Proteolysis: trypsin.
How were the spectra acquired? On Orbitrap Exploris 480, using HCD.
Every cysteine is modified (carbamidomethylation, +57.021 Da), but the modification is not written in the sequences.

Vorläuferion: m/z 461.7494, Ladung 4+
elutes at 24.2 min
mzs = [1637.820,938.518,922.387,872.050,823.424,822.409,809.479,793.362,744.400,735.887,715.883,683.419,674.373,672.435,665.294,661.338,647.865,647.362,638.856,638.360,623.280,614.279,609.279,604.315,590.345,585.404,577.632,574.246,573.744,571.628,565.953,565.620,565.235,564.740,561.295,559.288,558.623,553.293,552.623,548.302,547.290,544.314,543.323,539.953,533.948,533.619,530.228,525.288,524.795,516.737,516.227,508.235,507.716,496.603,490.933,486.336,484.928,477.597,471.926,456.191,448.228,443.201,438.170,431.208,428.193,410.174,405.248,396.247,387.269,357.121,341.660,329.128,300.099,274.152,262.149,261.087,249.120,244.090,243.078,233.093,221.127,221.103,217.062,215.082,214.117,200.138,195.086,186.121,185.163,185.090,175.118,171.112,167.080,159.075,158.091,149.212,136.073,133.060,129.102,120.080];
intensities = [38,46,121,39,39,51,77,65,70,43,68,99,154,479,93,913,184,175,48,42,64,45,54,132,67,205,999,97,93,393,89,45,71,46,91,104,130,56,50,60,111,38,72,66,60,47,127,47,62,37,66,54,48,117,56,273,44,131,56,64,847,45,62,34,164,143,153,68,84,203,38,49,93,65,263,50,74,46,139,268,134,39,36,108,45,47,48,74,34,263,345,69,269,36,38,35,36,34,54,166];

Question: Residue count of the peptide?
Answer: The peptide has 17 residues.

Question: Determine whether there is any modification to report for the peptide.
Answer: No reportable modification.

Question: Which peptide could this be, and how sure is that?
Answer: IGGEGHNLQEHSVVLVR
Est. probability: 99%

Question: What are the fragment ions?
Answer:
ion	m/z
y1	175.118
y3	387.269
y4	486.336
y5	585.404
y6	672.435
y7^2	405.248
y10^2	590.345
y11^2	647.362
y12^3	477.597
y13^2	744.400
y13^3	496.603
y15^3	558.623
y16^3	577.632
b2	171.112
b7	665.294
y1-NH3	158.091
y7-H2O^2	396.247
y9-H2O^2	524.795
y9-NH3^2	525.288
y11-H2O^2	638.360
y11-NH3^2	638.856
y13-NH3^2	735.887
a3	200.138
internal GGE	244.090
internal EGHN	438.170
y11^2 M+1	647.865